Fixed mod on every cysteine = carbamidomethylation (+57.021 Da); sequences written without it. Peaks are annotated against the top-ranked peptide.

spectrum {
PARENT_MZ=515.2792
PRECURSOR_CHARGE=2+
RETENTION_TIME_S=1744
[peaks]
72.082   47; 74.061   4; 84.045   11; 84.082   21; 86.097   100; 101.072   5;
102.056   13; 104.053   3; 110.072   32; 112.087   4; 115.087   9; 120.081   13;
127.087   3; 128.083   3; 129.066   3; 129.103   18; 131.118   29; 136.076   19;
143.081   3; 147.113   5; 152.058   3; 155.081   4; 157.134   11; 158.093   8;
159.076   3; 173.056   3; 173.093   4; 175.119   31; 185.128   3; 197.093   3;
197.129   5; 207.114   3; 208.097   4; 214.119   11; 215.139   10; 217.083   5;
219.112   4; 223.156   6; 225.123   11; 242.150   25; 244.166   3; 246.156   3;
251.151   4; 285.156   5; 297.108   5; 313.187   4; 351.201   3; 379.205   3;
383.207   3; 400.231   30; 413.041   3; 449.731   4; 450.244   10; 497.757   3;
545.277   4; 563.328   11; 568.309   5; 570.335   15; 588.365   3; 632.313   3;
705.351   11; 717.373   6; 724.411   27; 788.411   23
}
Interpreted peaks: immonium Q-NH3 at 84.045; immonium L/I at 86.097; immonium Q at 101.072; immonium M at 104.053; immonium R-NH3 at 112.087; y1-NH3 at 158.093; y1 at 175.119; b2-NH3 at 225.123; b2 at 242.150; y2 at 246.156; b3 at 313.187; y4-NH3 at 383.207; y4 at 400.231; y6 at 570.335; y7 at 717.373; y8-CH4SO at 724.411; y8 at 788.411
Candidates:
- LQAM[Oxidation]GLPGAR, high
Elemental formula: C43H76N14O13S
Theoretical neutral mass: 1028.5437 Da
Precursor mass error: +0.1 ppm
Cleavages seen: 6 of 9

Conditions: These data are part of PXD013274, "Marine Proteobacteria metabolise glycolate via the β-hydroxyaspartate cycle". The sample was sourced from Paracoccus denitrificans PD1222. Recorded for this sample: strain: PD1222; material: cells; time: mid-exponential phase; extract: SDS lysate, tryptic peptides (SP3). The digestion used trypsin. Run on Q Exactive.